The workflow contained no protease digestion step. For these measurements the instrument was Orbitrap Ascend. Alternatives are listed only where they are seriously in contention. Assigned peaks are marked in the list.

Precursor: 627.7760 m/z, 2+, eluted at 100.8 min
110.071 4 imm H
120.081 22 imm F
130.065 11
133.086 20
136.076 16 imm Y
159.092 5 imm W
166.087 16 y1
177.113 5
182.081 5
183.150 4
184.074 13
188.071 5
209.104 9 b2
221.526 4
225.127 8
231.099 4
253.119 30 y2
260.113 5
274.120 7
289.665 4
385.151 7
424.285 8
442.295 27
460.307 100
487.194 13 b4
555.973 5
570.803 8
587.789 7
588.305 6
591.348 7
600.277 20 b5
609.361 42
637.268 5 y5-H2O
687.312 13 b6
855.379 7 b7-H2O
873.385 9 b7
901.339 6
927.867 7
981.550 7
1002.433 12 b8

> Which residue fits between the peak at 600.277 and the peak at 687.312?
The interval measures 87.035 and matches serine (S), residue mass 87.032.

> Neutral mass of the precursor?
Evaluating 2 × (m/z − 1.00728) gives 1253.537 Da.

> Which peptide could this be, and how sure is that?
AHDYISWESF - 99%

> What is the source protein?
Prostaglandin G/H synthase 1 (PTGS1, P23219), residues 132 to 141.

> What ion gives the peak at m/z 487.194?
At m/z 487.194 the ion is b4, which denotes the first 4 residues (AHDY), charge 1+.

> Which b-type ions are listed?
b2, b4, b5, b6, b7 and b8.

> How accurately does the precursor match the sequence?
Calc. m/z 627.7749, error +1.7 ppm.